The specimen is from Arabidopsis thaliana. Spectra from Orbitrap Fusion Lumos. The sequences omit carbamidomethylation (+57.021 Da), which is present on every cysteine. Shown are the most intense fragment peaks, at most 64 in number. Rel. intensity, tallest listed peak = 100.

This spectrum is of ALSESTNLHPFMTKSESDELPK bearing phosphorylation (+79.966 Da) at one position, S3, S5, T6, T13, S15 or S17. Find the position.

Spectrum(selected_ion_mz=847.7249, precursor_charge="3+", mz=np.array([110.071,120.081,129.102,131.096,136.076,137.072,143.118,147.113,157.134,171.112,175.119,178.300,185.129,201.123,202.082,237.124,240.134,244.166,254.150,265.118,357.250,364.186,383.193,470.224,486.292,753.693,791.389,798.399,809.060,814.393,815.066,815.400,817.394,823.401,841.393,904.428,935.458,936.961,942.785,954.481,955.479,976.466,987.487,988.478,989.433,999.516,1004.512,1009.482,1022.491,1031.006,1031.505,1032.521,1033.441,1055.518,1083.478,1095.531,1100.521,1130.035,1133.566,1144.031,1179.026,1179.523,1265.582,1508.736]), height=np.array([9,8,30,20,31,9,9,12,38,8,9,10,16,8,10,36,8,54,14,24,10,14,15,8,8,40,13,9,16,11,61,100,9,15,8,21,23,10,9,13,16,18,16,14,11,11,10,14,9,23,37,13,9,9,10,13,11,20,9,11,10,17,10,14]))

The site is S3, that is, ALS[Phospho]ESTNLHPFMTKSESDELPK. Evidence: y18^2+ at 1031.006 and y19^2+ at 1095.531. Fits S3. Does not fit S5. y17^2+ at 987.487, y18^2+ at 1031.006 and y19^2+ at 1095.531: consistent with S3, not with T6. Take y14^2+ at 823.401, y17^2+ at 987.487 and y18^2+ at 1031.006: this evidence fits S3 and not T13.

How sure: 0.98
Peaks accounted for:
110.071: immonium H
120.081: immonium F
129.102: y1-H2O
147.113: y1
157.134: a2
185.129: b2
244.166: y2
254.150: b3-H3PO4
357.250: y3
383.193: b4-H3PO4
470.224: b5-H3PO4
486.292: y4
798.399: b8-H3PO4
814.393: y14-H2O^2+
815.066: precursor-H3PO4^3+
815.400: precursor-H3PO4^3+ isotope
817.394: y7
823.401: y14^2+
904.428: y8
935.458: b9-H3PO4
936.961: y16^2+
987.487: y17^2+
1022.491: y18-NH3^2+
1031.006: y18^2+
1031.505: y18^2+ isotope
1032.521: y9
1033.441: b9
1095.531: y19^2+
1100.521: b20-H3PO4^2+
1130.035: y20-H3PO4^2+
1133.566: y10
1179.026: y20^2+
1179.523: y20^2+ isotope
1508.736: y13